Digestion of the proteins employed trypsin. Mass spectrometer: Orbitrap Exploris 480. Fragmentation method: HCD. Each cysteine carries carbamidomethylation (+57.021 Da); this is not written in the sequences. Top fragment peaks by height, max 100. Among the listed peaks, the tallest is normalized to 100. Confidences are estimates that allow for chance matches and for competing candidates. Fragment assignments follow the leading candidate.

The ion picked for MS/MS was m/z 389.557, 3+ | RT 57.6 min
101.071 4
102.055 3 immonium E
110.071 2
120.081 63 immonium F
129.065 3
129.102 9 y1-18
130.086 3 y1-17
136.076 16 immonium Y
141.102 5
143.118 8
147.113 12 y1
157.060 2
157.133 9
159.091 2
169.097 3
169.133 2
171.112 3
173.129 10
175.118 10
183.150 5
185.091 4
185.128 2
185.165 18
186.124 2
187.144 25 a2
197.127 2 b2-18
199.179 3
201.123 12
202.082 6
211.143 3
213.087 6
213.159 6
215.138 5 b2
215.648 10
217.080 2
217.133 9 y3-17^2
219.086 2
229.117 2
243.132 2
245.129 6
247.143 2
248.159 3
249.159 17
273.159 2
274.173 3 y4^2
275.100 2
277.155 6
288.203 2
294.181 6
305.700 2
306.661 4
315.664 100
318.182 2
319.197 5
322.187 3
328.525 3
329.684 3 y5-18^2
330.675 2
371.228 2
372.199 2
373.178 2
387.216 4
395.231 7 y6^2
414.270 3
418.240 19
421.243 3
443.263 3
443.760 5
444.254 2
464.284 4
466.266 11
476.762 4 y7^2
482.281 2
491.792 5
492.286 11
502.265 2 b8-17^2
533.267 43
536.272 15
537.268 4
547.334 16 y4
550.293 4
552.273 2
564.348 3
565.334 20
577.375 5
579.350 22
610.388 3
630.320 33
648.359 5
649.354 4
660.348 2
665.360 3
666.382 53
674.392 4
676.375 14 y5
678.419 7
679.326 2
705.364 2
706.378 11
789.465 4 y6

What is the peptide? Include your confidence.
TLYIEPFRK (fairly confident)

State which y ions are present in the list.
y1, y4, y5, y6 and y7.

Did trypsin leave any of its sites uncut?
Cleavage did not occur after R8; the total is 1.